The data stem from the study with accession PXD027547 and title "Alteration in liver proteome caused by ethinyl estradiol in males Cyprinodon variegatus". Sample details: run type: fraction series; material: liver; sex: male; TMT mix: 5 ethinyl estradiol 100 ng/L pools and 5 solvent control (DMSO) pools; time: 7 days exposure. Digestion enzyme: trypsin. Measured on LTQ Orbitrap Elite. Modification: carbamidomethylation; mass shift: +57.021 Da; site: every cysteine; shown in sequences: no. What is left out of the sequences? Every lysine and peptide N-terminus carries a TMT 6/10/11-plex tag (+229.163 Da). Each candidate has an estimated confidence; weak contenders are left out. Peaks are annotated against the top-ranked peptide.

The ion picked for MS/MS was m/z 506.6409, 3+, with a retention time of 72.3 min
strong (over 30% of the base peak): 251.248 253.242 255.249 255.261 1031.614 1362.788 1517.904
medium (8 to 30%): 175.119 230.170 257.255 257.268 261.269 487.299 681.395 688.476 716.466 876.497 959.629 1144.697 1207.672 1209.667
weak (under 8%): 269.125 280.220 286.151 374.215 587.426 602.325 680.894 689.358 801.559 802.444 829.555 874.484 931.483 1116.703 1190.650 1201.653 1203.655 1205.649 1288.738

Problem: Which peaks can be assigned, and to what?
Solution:
- y1 +R, 175.119
- y3 +AQ, 374.215
- y4 +I, 487.299
- y5 +D, 602.325
- y6 +S, 689.358
- y7 +L, 802.444
- y8 +E, 931.483
- b1 +K, 587.426
- b2 +E, 716.466
- b3 +L, 829.555
- b5 +SD, 1031.614
- b6 +I, 1144.697
- y2-NH3, 286.151
- a2, 688.476
- a3, 801.559
- a6, 1116.703
- parent, 1517.904
- intact tag, 230.170

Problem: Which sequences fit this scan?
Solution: {"KELSDIAQR": 0.99}

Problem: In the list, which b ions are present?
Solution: b1, b2, b3, b5 and b6.

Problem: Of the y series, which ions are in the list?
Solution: y1, y3, y4, y5, y6, y7 and y8.